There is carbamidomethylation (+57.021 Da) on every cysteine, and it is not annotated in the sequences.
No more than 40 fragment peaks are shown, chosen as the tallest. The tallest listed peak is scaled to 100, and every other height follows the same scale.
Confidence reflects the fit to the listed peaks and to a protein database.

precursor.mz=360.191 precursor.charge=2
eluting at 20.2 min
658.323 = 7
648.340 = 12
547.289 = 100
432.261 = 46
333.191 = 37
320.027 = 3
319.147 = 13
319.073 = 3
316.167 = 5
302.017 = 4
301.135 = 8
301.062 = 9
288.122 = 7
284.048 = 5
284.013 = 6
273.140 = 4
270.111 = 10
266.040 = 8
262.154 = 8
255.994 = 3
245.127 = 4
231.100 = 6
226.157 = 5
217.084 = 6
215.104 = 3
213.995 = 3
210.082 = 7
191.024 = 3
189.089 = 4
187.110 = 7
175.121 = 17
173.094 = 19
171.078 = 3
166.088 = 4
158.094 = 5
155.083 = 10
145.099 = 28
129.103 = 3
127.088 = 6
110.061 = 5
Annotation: 175.121 = y1, 262.154 = y2, 333.191 = y3, 432.261 = y4, 547.289 = y5, 648.340 = y6, 173.094 = b2, 288.122 = b3, 158.094 = y1-NH3, 245.127 = y2-NH3, 316.167 = y3-NH3, 155.083 = b2-H2O, 270.111 = b3-H2O, 145.099 = a2, 187.110 = DV-CO internal, 189.089 = TD-CO internal, 215.104 = DV internal, 217.084 = TD internal
First choice: ATDVASR
Est. probability: 99%
Lower-ranked matches: -
Modifications: none | Calculated monoisotopic mass: 718.3610 Da | Matched intensity: 74% | Backbone bonds with an ion: 6 of 6 | Measured neutral mass: 718.367 Da

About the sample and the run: Material from Homo sapiens was analysed. Precursors were fragmented using HCD.